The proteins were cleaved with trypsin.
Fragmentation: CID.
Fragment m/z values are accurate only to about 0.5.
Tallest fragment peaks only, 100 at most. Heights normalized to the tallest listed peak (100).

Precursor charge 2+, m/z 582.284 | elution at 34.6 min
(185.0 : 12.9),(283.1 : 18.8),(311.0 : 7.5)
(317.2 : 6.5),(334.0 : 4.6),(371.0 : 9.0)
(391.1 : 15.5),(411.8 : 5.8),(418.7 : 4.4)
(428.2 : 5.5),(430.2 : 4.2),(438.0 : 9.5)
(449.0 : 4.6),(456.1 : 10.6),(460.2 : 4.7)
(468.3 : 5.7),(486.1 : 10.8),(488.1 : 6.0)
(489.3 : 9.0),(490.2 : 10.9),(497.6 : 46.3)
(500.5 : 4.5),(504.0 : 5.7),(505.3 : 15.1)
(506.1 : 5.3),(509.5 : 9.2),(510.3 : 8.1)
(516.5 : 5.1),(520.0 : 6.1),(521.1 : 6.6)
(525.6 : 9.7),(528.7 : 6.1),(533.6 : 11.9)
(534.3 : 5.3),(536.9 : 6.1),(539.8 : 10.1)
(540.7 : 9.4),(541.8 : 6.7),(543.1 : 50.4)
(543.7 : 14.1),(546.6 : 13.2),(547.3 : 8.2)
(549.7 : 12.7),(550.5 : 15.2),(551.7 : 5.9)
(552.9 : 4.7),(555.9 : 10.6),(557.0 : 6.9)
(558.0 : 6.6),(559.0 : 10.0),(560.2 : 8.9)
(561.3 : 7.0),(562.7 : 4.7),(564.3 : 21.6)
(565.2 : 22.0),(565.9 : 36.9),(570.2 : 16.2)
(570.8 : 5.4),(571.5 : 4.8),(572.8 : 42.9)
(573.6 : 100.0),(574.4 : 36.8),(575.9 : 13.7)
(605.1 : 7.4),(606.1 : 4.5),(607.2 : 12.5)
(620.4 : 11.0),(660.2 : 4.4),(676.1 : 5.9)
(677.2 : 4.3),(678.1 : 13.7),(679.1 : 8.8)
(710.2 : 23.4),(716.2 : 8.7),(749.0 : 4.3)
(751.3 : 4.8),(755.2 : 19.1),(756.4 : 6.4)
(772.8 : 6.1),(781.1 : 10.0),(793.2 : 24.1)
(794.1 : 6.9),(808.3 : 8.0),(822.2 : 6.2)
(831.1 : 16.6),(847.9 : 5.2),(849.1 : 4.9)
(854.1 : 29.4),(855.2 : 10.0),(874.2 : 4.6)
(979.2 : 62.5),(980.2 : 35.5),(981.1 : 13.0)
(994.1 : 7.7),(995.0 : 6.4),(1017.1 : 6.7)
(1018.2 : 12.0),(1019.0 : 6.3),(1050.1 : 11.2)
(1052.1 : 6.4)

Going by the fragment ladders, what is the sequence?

The precursor ion (m/z 582.284, charge 2+) has a neutral mass of 1162.553 Da.

y-ion ladder, read starting at the C-terminus, from H2O plus a proton (19.018):
y 391.1: +372.1 = a gap consistent with W + W
y 520.0: +128.9 = E
y 607.2: +87.2 = S
y 678.1: +70.9 = A
y 793.2: +115.1 = D
y 979.2: +186.0 = a gap consistent with W, or A + D, or E + G, or S + V
y 1050.1: +70.9 = A
The last y ion falls 113.5 short of MH+, which corresponds to L/I

From a start of one proton (1.007), the b ions read from the N-terminal end:
b2 185.0: +184.0 = a gap consistent with A + L/I, or P + S
b 371.0: +186.0 = a gap consistent with W, or A + D, or E + G, or S + V
b 486.1: +115.1 = D
b 1017.1: +531.0 = a gap of unknown composition
MH+ - H2O - last b ion: 128.5 = K/Q

Joining the ladders at b 1017.1 and y 391.1: 243.6 = a gap of unknown composition

So far the sequence reads LA[186.0]DASE[243.6](K/Q), with masses in place of the unread parts. Mass does not tell L from I, so L stands for either.

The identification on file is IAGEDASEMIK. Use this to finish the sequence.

GE weighs 186.064, for the gap of 186.0.
MI weighs 244.125, for the gap of 243.6.
Total: 1162.554 Da calculated, 1162.553 Da from the precursor.

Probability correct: 99%
Peak identities:
- 573.6: precursor-H2O^2+
- 979.2: y9
- 980.2: y9 M+1
- 793.2: y7
- 755.2: b8-H2O
- 391.1: y3
- 678.1: y6
- 185.0: b2
- 607.2: y5
- 1050.1: y10
- 490.2: y9^2+
- 486.1: b5
- 525.6: y10^2+
- 371.0: b4
- 794.1: y7 M+1
- 1017.1: b10
- 756.4: b8-H2O M+1
- 520.0: y4
- 660.2: y6-H2O